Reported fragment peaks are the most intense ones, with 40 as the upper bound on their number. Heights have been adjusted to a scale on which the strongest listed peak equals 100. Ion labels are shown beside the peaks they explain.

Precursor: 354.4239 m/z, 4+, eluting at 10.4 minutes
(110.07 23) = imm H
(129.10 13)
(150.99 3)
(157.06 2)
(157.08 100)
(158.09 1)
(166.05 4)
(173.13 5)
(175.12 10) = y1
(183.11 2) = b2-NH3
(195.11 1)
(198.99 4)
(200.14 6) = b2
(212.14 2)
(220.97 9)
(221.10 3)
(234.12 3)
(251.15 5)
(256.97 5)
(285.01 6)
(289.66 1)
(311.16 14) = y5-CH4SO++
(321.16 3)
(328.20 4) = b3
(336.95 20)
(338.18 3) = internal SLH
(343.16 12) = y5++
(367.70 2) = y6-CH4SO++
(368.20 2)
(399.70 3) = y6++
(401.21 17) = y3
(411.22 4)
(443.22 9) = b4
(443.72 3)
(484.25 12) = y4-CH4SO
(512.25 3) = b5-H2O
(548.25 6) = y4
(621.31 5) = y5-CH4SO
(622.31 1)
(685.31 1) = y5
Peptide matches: {"KAQDSSLHM(+15.99)PER": "99%"}
Modifications: oxidation on M9
Chemical formula: C57H95N19O21S
Cleavages seen: 8 of 11
Taxon: Homo sapiens
Precursor neutral mass: 1413.666 Da
Residues whose order the peaks leave open: K1-A2, P10-E11

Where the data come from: In terms of species, the sample is from Homo sapiens. Peptides were produced with trypsin as the protease. The fragmentation method was HCD.